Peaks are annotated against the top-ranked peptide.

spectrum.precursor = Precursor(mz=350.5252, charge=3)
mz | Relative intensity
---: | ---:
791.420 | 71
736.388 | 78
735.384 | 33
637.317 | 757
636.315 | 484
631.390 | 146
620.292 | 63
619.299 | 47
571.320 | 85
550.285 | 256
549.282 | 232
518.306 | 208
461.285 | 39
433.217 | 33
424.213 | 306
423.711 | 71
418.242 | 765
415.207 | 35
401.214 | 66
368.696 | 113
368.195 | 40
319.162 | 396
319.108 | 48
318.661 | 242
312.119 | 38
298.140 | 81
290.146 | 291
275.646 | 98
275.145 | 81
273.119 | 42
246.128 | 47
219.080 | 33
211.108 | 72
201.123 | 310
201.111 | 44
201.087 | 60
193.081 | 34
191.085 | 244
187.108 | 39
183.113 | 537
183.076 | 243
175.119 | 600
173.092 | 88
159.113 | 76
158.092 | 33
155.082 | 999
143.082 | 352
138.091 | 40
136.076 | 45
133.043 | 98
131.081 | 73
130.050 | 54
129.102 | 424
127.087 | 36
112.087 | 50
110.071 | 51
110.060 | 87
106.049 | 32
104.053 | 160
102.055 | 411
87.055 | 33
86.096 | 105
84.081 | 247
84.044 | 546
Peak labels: none made
Rank 1: unassigned
Neutral mass: 1048.554 Da

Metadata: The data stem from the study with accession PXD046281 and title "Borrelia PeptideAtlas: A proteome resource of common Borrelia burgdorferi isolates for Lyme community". The origin of the sample is Borreliella burgdorferi. The sample: run type: fraction series; strain: B31-5A4; extract: total proteome, high pH reversed-phase fractionation; fraction: fraction 4.